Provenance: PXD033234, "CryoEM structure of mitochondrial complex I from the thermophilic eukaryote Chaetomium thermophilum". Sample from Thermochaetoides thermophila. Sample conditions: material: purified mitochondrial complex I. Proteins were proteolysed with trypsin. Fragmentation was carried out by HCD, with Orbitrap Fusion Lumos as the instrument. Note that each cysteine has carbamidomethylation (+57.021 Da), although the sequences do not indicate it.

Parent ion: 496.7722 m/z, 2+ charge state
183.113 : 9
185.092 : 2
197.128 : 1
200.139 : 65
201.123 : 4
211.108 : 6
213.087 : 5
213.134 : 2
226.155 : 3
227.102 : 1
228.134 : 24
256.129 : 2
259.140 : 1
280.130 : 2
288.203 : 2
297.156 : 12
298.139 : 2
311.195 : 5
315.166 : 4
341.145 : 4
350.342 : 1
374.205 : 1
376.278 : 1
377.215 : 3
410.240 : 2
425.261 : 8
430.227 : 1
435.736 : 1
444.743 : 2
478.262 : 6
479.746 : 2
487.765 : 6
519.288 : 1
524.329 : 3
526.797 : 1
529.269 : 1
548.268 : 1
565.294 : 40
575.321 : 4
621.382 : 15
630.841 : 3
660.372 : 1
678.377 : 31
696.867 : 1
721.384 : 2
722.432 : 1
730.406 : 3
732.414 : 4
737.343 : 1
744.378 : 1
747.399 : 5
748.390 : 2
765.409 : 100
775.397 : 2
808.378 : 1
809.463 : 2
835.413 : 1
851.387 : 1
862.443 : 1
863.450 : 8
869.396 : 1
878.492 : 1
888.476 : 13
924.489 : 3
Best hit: NLSISTTTR
Certainty: 99%
Other candidates: n/a
Mods: none; Formula: C40H73N13O16; Calculated monoisotopic mass: 991.5298 Da; Precursor error: +0.0 ppm; Share of listed intensity explained: 73%; Bond coverage: 6 of 8; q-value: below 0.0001
Assigned peaks:
y3: 377.22
y4: 478.26
y5: 565.29
y6: 678.38
y7: 765.41
y8: 878.49
b2: 228.13
b3: 315.17
y2-NH3: 259.14
y5-NH3: 548.27
y6-H2O: 660.37
y7-H2O: 747.40
y7-NH3: 748.39
y7-H2O^2: 374.21
b2-NH3: 211.11
b3-H2O: 297.16
b3-NH3: 298.14
b4-H2O: 410.24
a2: 200.14
parent-H2O^2: 487.77
LS-H2O internal: 183.11
LS internal: 201.12